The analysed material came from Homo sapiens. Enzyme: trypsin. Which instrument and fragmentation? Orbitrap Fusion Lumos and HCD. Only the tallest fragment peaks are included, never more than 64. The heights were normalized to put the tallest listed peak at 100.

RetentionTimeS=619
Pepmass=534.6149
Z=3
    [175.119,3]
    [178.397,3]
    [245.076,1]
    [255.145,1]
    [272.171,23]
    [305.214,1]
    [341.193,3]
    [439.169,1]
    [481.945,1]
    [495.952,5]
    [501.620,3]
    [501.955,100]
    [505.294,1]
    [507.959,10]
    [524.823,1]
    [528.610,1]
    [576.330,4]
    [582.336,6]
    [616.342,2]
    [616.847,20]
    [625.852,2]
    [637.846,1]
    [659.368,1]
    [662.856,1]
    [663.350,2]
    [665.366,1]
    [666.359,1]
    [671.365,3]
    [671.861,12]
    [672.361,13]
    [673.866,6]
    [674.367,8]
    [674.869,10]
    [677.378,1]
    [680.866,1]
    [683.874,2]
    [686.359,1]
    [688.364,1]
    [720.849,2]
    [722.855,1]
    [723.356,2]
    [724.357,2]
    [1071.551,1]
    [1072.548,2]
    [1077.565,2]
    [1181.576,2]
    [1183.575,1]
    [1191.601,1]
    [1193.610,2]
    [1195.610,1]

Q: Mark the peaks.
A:
mz,ion
175.119,y1
255.145,y2-NH3
272.171,y2
305.214,intact tag
341.193,y3-H3PO4
439.169,y3
501.955,precursor-H3PO4³⁺
524.823,b4²⁺
528.610,precursor-H2O³⁺
582.336,b5²⁺
616.342,b3
616.847,b6-H3PO4²⁺
665.366,b7-H3PO4²⁺

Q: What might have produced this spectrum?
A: (+304.21)-SSHK(+304.21)DS(+79.97)PR - near certain